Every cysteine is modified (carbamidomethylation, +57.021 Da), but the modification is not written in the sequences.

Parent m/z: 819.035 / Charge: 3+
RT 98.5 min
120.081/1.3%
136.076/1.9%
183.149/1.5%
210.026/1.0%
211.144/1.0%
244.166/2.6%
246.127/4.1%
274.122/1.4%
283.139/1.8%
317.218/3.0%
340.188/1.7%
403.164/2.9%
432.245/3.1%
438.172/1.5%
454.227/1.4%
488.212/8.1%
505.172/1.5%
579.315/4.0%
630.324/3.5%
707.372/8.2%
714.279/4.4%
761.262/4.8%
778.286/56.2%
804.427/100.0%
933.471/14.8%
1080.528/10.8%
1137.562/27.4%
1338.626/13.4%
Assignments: 804.427 y(8)+, 778.286 b(7)+, 1137.562 y(11)+, 933.471 y(9)+, 1338.626 y(13)+, 1080.528 y(10)+, 707.372 y(7)+, 488.212 PGAFD internal, 761.262 b(7)-NH3+, 246.127 a(2)+, 579.315 y(5)+, 432.245 y(4)+, 317.218 y(3)+, 403.164 b(3)+, 340.188 PLE internal, 183.149 PL-CO internal, 274.122 b(2)+, 454.227 NPLE internal, 120.081 immonium F, 211.144 PL internal
Rank 1: CIEM[Oxidation]GGNPLENSGFEPGAFDGLK
ID confidence: high
Lower-ranked matches: none in contention
Chemical formula: C105H159N27O37S2
Monoisotopic mass: 2454.0832 Da
Cleavages seen: 12 of 22
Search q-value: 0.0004
Protein's organism: Homo sapiens
Termini: one end was not made by the enzyme
Order not shown by the fragments: C1-I2, M4-N7, P8-E10, N11-S12, G17-A18, G21-K23

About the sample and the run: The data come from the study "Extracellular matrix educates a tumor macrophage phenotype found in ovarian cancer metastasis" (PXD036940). Sample from Homo sapiens. Enzyme: trypsin. What were the spectra measured on? Q Exactive.